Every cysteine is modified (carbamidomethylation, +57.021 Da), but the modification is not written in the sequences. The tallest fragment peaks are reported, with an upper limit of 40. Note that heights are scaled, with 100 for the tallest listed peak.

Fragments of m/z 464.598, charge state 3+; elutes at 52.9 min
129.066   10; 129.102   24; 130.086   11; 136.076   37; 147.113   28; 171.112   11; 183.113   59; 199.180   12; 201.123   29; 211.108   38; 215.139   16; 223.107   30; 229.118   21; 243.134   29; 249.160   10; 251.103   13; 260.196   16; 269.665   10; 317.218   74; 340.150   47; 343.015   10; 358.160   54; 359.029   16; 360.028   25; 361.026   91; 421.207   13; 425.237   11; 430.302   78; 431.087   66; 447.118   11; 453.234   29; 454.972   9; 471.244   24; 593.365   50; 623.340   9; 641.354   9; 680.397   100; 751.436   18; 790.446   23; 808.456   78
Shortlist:
1. EVELIGASYIGLK | near certain
Mods: none
Calculated monoisotopic mass: 1390.7708 Da
Intensity explained: 74%
Cleavages seen: 11 of 12
Source protein: Kelch-like protein 36 (KLHL36, Q8N4N3)
Residues the ladder does not order: E1-V2
Assignments: 129.07 (int. GA) | 129.10 (y1-H2O) | 130.09 (y1-NH3) | 136.08 (imm(Y)) | 147.11 (y1) | 171.11 (int. IG) | 201.12 (a2) | 211.11 (b2-H2O) | 215.14 (int. EL-CO) | 223.11 (int. SY-CO) | 229.12 (b2) | 243.13 (int. EL) | 251.10 (int. SY) | 260.20 (y2) | 317.22 (y3) | 340.15 (b3-H2O) | 358.16 (b3) | 421.21 (int. SYIG) | 430.30 (y4) | 453.23 (b4-H2O) | 471.24 (b4) | 593.37 (y5) | 623.34 (b6-H2O) | 641.35 (b6) | 680.40 (y6) | 751.44 (y7) | 790.45 (y8-H2O) | 808.46 (y8)

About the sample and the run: Sampled organism(s): Homo sapiens. For digestion, trypsin was used. How were the ions fragmented? By HCD.